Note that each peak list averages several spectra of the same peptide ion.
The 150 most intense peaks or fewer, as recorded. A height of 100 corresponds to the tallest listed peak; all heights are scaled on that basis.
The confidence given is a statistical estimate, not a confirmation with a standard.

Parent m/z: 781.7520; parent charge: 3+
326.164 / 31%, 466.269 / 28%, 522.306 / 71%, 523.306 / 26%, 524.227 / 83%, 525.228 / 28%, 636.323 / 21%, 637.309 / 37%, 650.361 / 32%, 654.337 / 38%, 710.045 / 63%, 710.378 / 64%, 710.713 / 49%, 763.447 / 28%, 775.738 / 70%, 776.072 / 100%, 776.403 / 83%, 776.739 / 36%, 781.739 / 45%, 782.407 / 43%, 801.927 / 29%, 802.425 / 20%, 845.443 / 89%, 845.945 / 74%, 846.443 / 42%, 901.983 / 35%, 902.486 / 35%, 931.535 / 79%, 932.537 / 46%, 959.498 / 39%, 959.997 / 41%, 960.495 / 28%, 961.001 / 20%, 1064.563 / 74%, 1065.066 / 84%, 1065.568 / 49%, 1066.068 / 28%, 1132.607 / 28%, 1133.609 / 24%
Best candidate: QSPIDISTAQAVSNPALQPLHR, 90%
Modifications: none
Monoisotopic mass: 2342.2343 Da
Explained intensity: 98%
Bonds covered: 10 of 21
Assignments:
m/z 522.306: y4
m/z 650.361: y5 +Q
m/z 763.447: y6 +L
m/z 931.535: y8 +PA
m/z 466.269: y8^2+
m/z 1132.607: y10 +SN
m/z 801.927: y15^2+
m/z 845.443: y16^2+ +S
m/z 901.983: y17^2+ +I
m/z 959.498: y18^2+ +D
m/z 1064.563: y20^2+ +PI
m/z 710.045: y20^3+
m/z 654.337: b6
m/z 524.227: b5-NH3
m/z 636.323: b6-H2O
m/z 637.309: b6-NH3
m/z 775.738: parent-H2O^3+
m/z 781.739: parent^3+
m/z 326.164: internal-PID
m/z 523.306: y4 M+1
m/z 525.228: b5-NH3 M+1
m/z 710.378: y20^3+ M+1
m/z 710.713: y20^3+ M+2
m/z 776.072: parent-H2O^3+ M+1
m/z 776.403: parent-H2O^3+ M+2
m/z 776.739: parent-H2O^3+ M+3
m/z 802.425: y15^2+ M+1
m/z 845.945: y16^2+ M+1
m/z 846.443: y16^2+ M+2
m/z 902.486: y17^2+ M+1
m/z 932.537: y8 M+1
m/z 959.997: y18^2+ M+1
m/z 960.495: y18^2+ M+2
m/z 961.001: y18^2+ M+3
m/z 1065.066: y20^2+ M+1
m/z 1065.568: y20^2+ M+2
m/z 1066.068: y20^2+ M+3
m/z 1133.609: y10 M+1

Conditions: Sample: Zea mays. Fragment ions were generated by CID.